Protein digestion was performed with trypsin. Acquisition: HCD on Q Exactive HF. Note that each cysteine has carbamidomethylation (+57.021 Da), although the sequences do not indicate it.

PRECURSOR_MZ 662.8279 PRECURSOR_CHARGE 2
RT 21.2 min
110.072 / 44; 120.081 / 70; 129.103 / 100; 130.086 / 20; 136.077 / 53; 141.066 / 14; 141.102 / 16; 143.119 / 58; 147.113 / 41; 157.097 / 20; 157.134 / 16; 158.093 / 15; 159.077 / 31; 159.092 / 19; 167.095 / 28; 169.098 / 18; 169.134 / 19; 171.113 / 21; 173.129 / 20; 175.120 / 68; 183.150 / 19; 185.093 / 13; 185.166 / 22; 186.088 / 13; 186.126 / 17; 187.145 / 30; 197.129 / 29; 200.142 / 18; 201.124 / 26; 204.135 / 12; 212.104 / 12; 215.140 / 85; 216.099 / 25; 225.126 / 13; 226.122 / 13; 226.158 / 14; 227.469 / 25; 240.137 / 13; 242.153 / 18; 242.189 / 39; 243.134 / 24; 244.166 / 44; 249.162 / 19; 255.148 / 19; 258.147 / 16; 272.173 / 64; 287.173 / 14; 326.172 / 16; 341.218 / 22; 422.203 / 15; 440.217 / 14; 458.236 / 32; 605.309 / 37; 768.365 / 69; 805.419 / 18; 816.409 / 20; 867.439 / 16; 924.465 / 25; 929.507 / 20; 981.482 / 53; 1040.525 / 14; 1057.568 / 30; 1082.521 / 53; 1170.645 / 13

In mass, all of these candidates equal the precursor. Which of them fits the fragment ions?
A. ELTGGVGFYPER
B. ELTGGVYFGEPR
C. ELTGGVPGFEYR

The answer is B. b and y ions with a match: 7 for A, 10 for B and 7 for C.

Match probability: 99%
Annotated peaks:
| m/z | ion |
|---|---|
| 120.08 | immonium F |
| 129.10 | internal GV-28 |
| 136.08 | immonium Y |
| 141.07 | internal TG-18 |
| 157.10 | internal GV |
| 158.09 | y1-17 |
| 159.08 | internal TG |
| 175.12 | y1 |
| 215.14 | a2 |
| 216.10 | internal TGG |
| 225.13 | b2-18 |
| 243.13 | b2 |
| 255.15 | y2-17 |
| 272.17 | y2 |
| 326.17 | b3-18 |
| 440.22 | b5-18 |
| 458.24 | y4 |
| 605.31 | y5 |
| 768.37 | y6 |
| 867.44 | b8 |
| 924.47 | y8 |
| 981.48 | y9 |
| 1082.52 | y10 |